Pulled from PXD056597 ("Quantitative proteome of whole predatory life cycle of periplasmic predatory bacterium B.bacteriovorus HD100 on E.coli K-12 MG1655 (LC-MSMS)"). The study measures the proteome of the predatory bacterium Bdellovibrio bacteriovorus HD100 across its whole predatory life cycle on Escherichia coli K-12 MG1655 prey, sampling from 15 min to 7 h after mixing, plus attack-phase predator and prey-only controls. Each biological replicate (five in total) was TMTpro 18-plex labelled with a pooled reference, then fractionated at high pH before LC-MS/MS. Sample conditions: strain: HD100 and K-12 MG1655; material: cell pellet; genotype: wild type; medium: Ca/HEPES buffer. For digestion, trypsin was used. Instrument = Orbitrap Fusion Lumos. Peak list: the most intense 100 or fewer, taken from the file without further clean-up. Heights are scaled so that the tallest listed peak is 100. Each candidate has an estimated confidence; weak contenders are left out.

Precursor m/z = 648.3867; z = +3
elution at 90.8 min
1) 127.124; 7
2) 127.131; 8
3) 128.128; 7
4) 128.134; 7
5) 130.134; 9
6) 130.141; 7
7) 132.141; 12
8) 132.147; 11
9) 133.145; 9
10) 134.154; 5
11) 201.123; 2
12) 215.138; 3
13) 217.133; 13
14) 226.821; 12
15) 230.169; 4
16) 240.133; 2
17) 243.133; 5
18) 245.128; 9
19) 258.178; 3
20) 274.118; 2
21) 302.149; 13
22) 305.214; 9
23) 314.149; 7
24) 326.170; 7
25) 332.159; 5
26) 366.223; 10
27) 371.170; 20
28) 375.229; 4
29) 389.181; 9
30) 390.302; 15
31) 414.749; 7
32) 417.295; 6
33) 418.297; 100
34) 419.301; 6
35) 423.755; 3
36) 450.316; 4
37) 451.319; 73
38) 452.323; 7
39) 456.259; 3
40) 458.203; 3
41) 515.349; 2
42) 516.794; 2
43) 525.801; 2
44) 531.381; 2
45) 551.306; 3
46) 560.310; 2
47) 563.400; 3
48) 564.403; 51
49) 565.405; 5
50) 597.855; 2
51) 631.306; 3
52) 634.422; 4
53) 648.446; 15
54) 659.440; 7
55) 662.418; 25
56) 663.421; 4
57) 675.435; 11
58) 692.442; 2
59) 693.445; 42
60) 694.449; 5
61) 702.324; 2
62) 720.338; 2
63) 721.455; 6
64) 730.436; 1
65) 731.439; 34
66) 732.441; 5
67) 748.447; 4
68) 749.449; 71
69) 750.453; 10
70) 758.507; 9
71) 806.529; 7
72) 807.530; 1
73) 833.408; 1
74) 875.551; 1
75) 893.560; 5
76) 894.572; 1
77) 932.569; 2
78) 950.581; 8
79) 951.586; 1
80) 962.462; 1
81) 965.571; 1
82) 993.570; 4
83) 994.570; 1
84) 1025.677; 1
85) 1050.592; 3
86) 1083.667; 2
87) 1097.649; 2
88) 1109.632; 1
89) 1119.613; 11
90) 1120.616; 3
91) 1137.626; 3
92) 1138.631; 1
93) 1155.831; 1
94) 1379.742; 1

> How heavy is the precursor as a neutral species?
The expression (m/z − 1.00728) × 3 evaluates to 1942.138 Da.

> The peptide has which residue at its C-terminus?
K, lysine.

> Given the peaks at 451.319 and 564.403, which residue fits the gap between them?
The match is leucine or isoleucine (L/I): gap 113.084, residue mass 113.084.

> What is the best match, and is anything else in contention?
(+304.21)-IPFSPFGSLEIK(+304.21) [very strong]

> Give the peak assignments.
451.32 y1 | 564.40 y2 | 693.45 y3 | 806.53 y4 | 893.56 y5 | 950.58 y6 | 1097.65 y7 | 597.86 y8 2+ | 418.30 b1 | 515.35 b2 | 662.42 b3 | 749.45 b4 | 993.57 b6 | 1050.59 b7 | 1137.63 b8 | 1379.74 b10 | 675.44 y3-H2O | 875.55 y5-H2O | 932.57 y6-H2O | 731.44 b4-H2O | 1119.61 b8-H2O | 390.30 a1 | 634.42 a3 | 721.46 a4 | 965.57 a6 | 1109.63 a8 | 201.12 int. SL | 215.14 int. LE-CO | 217.13 int. PF-CO | 243.13 int. LE | 245.13 int. PF | 302.15 int. PFG | 314.15 int. PFS-H2O | 332.16 int. PFS | 389.18 int. SPFG | 631.31 int. PFGSLE | 305.21 intact tag | 127.12 tag reporter | 127.13 tag reporter | 128.13 tag reporter | 128.13 tag reporter | 130.13 tag reporter | 130.14 tag reporter | 132.14 tag reporter | 132.15 tag reporter | 133.15 tag reporter | 134.15 tag reporter | 419.30 b1 M+1 | 452.32 y1 M+1 | 565.41 y2 M+1 | 663.42 b3 M+1 | 694.45 y3 M+1 | 732.44 b4-H2O M+1 | 750.45 b4 M+1 | 807.53 y4 M+1 | 951.59 y6 M+1 | 994.57 b6 M+1 | 1120.62 b8-H2O M+1 | 1138.63 b8 M+1

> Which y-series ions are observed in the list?
y1, y2, y3, y4, y5, y6, y7 and y8.

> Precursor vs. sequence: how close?
The error is -2.2 ppm, given a calculated m/z of 648.3881.

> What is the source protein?
Putative Flp pilus-assembly TadG-like N-terminal domain-containing protein (Bd0148, Q6MRD9), residues 386 to 397.